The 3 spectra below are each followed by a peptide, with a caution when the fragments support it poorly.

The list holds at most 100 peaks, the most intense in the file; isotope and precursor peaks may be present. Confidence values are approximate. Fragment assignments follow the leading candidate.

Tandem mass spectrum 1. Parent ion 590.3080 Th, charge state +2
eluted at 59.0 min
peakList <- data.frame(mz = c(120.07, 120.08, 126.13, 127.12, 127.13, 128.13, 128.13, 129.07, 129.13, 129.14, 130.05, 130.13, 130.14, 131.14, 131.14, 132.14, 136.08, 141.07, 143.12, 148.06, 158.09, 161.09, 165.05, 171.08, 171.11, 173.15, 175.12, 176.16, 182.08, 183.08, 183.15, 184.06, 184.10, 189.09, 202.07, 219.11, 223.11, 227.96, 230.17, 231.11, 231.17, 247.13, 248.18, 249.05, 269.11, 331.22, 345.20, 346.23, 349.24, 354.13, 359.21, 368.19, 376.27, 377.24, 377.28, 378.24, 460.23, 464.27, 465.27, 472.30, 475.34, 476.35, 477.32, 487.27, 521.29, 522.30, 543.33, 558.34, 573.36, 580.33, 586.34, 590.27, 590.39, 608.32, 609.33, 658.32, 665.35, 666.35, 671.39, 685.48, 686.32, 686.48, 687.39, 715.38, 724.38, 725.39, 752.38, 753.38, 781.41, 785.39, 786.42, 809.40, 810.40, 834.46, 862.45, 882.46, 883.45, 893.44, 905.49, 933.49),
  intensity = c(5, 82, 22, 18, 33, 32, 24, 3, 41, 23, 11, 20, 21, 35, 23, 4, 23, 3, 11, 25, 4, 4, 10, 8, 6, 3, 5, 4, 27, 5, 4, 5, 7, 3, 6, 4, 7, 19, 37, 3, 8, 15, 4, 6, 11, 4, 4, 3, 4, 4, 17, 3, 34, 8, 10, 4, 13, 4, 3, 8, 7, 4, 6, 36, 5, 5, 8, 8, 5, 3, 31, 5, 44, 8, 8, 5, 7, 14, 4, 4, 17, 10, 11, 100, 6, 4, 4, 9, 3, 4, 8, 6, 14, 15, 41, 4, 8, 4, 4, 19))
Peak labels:
148.06 → y1+ +E
247.13 → y2+ +V
359.21 → b1+ +[TMT6plex]-E
487.27 → b2+ +Q
586.34 → b3+ +V
715.38 → b4+ +E
862.45 → b5+ +F
933.49 → b6+ +A
130.05 → y1-H2O+
331.22 → a1+
558.34 → a3+
687.39 → a4+
834.46 → a5+
905.49 → a6+
120.08 → immonium F
230.17 → whole tag
126.13 → reporter ion
127.12 → reporter ion
127.13 → reporter ion
128.13 → reporter ion
128.13 → reporter ion
129.13 → reporter ion
129.14 → reporter ion
130.13 → reporter ion
130.14 → reporter ion
131.14 → reporter ion
131.14 → reporter ion
132.14 → reporter ion M+1
231.17 → whole tag M+1
Rank 1: [TMT6plex]-EQVEFAVE
Estimated confidence: almost certain, 99%
Monoisotopic mass: 1178.6022 Da | Peptide ends: one end was not made by the enzyme

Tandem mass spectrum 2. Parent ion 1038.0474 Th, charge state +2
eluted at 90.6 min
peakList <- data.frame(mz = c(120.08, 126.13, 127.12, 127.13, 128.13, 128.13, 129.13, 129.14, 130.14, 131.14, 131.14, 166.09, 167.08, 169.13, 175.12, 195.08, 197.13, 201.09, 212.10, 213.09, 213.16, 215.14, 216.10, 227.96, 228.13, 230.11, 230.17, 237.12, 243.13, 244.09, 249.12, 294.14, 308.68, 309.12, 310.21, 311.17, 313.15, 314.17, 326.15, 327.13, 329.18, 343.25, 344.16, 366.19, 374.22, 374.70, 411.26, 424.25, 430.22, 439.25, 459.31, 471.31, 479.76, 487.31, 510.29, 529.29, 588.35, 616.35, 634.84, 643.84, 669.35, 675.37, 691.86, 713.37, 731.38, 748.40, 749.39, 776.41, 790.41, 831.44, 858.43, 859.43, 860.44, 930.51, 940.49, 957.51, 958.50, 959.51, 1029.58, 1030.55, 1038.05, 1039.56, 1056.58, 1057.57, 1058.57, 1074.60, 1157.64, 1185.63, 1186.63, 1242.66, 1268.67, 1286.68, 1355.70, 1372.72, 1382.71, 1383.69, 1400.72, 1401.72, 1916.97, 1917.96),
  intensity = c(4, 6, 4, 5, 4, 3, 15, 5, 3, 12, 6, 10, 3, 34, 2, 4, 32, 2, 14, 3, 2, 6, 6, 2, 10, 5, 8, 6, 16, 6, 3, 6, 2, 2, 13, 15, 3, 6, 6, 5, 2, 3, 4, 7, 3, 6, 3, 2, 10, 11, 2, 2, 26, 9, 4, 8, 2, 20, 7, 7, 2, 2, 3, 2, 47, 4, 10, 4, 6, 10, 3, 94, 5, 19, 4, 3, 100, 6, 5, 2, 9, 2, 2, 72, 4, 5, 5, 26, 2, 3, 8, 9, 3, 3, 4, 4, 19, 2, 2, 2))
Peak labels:
166.09 → y1+ +F
237.12 → y2+ +A
675.37 → y6+
374.22 → b2+ +[TMT6plex]-GS
487.31 → b3+ +L
616.35 → b4+ +E
731.38 → b5+ +D
859.43 → b6+ +Q
958.50 → b7+ +V
1057.57 → b8+ +V
1185.63 → b9+ +Q
1286.68 → b10+ +T
1400.72 → b11+ +N
713.37 → b5-H2O+
940.49 → b7-H2O+
1268.67 → b10-H2O+
1382.71 → b11-H2O+
1383.69 → b11-NH3+
459.31 → a3+
588.35 → a4+
831.44 → a6+
930.51 → a7+
1029.58 → a8+
1157.64 → a9+
1372.72 → a11+
1038.05 → prec++
169.13 → internal PV-CO
197.13 → internal PV
201.09 → internal EA
212.10 → internal NP
213.16 → internal VL
215.14 → internal LE-CO
216.10 → internal TN
228.13 → internal QV
230.11 → internal QT
243.13 → internal LE
244.09 → internal DQ
310.21 → internal PVL
311.17 → internal NPV
313.15 → internal TNP
314.17 → internal LEA
326.15 → internal QTN-H2O
329.18 → internal VQT
344.16 → internal QTN
424.25 → internal NPVL
439.25 → internal PVLE
510.29 → internal PVLEA
120.08 → immonium F
230.17 → whole tag
126.13 → reporter ion
127.12 → reporter ion
127.13 → reporter ion
128.13 → reporter ion
128.13 → reporter ion
129.13 → reporter ion
129.14 → reporter ion
130.14 → reporter ion
131.14 → reporter ion
131.14 → reporter ion
860.44 → b6+ M+1
959.51 → b7+ M+1
1058.57 → b8+ M+1
1186.63 → b9+ M+1
1401.72 → b11+ M+1
Rank 1: [TMT6plex]-GSLEDQVVQTNPVLEAF
Estimated confidence: almost certain, 99%
Monoisotopic mass: 2074.0785 Da | Peptide ends: one end was not made by the enzyme

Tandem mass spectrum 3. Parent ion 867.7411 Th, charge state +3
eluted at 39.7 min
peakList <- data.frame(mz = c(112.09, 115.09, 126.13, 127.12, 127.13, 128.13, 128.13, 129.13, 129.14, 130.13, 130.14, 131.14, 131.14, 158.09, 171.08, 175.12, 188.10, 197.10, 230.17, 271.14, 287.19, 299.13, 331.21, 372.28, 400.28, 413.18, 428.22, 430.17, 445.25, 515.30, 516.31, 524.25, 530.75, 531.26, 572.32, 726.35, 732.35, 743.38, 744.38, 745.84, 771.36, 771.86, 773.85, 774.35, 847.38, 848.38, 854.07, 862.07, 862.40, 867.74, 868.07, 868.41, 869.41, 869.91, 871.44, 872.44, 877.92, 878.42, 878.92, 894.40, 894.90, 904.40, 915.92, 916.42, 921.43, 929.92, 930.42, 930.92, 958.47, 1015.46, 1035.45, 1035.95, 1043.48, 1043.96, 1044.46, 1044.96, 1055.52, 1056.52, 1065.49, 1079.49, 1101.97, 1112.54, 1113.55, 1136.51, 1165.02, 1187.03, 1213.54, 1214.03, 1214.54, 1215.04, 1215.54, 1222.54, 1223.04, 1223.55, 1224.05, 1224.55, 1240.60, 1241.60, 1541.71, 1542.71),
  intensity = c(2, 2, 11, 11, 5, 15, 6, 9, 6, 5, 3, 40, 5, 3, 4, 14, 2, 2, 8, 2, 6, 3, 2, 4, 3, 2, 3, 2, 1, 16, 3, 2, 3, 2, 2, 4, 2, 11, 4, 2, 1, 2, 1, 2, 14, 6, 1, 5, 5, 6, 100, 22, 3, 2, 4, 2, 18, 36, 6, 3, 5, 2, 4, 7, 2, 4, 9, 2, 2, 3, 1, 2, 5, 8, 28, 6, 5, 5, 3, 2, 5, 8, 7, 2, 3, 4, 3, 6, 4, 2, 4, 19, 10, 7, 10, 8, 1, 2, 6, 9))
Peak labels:
175.12 → y1+ +R
331.21 → y3+ +GV
445.25 → y4+ +N
743.38 → y7+ +P[Oxidation]GQ
871.44 → y9+ +GA
958.47 → y10+ +S
1055.52 → y11+ +P
1112.54 → y12+ +G
1240.60 → y13+ +Q
1541.71 → y16+ +P[Oxidation]GM
771.36 → y16++
877.92 → y18++ +GR
1043.96 → y21++ +GC[Carbamidomethyl]D
287.19 → b1+ +[TMT6plex]-G
400.28 → b2+ +I
515.30 → b3+ +D
572.32 → b4+ +G
732.35 → b5+ +C[Carbamidomethyl]
847.38 → b6+ +D
904.40 → b7+ +G
530.75 → b8++ +R
773.85 → b13++
894.40 → b16++ +PSG
929.92 → b17++ +A
158.09 → y1-NH3+
428.22 → y4-NH3+
726.35 → y7-NH3+
1035.45 → y21-NH3++
1043.48 → b8-NH3+
1213.54 → b10-NH3+
372.28 → a2+
862.07 → prec-NH3+++
867.74 → prec+++
171.08 → internal P[Oxidation]G
271.14 → internal NGV
299.13 → internal P[Oxidation]GQ
413.18 → internal P[Oxidation]GQN
430.17 → internal P[Oxidation]GMQ
112.09 → immonium R-NH3
230.17 → whole tag
126.13 → reporter ion
127.12 → reporter ion
127.13 → reporter ion
128.13 → reporter ion
128.13 → reporter ion
129.13 → reporter ion
129.14 → reporter ion
130.13 → reporter ion
130.14 → reporter ion
131.14 → reporter ion
131.14 → reporter ion
516.31 → b3+ M+1
531.26 → b8++ M+1
744.38 → y7+ M+1
771.86 → y16++ M+1
774.35 → b13++ M+1
848.38 → b6+ M+1
862.40 → prec-NH3+++ M+1
872.44 → y9+ M+1
878.42 → y18++ M+1
878.92 → y18++ M+2
894.90 → b16++ M+1
1035.95 → y21-NH3++ M+1
1056.52 → y11+ M+1
1113.55 → y12+ M+1
1214.54 → b10-NH3+ M+1
1215.54 → b10-NH3+ M+2
1241.60 → y13+ M+1
1542.71 → y16+ M+1
Rank 1: [TMT6plex]-GIDGC[Carbamidomethyl]DGRP[Oxidation]GMQGPSGAP[Oxidation]GQNGVR
Estimated confidence: about even, 60%
Other contenders: [TMT6plex]-GIDGC[Carbamidomethyl]DGRPGM[Oxidation]QGPSGAP[Oxidation]GQNGVR - less likely, 15%

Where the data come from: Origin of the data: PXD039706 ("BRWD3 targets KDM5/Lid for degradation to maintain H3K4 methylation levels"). The biological source of the sample is Drosophila melanogaster. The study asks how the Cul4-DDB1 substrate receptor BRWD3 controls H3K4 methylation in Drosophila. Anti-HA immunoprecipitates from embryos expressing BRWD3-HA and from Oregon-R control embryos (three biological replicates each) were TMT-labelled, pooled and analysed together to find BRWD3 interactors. Recorded for this sample: material: embryos; time: 18-24 h after egg laying; extract: anti-HA immunoprecipitation; mixed conditions: BRWD3-HA IP and Oregon-R control IP, 3 replicates each. Cleavage enzyme: trypsin. Instrument used: Orbitrap Fusion. Fragmentation used: HCD.